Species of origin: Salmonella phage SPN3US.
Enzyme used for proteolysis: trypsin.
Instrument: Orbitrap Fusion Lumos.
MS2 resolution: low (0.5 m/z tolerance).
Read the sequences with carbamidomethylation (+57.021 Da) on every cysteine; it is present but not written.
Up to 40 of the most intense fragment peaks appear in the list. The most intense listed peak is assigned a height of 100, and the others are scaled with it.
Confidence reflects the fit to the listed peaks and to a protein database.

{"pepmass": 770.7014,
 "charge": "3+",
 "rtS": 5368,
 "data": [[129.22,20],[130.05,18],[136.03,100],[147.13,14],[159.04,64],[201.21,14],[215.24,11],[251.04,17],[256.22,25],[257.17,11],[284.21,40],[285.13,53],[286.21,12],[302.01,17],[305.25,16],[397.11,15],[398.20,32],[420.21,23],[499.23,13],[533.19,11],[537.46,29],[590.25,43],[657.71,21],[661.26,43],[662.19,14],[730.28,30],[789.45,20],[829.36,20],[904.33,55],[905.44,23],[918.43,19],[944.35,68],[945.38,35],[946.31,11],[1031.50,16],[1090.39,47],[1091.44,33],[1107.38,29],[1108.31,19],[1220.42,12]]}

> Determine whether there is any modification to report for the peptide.
Nope.

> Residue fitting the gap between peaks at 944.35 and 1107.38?
The two peaks differ by 163.03; this matches tyrosine (Y), residue mass 163.06.

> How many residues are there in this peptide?
20 residues in total.

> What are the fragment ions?
immonium Y: 136.03
y1: 147.13
immonium W: 159.04
b2: 285.13
y3: 305.25
b3: 398.20
y4: 420.21
b4: 499.23
y5: 533.19
y6: 590.25
y7: 661.26
y7 isotope: 662.19
b6: 730.28
y8: 789.45
b7: 829.36
y9: 904.33
y9 isotope: 905.44
b8: 944.35
b8 isotope: 945.38
y10: 1090.39
y10 isotope: 1091.44
b9: 1107.38
b9 isotope: 1108.31
b10: 1220.42

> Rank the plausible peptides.
FHLTCAVDYIWDQAGIDSAK (prob. 0.99)

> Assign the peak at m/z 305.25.
That's y3 at m/z 305.25, in other words the last 3 residues (SAK), charge 1+.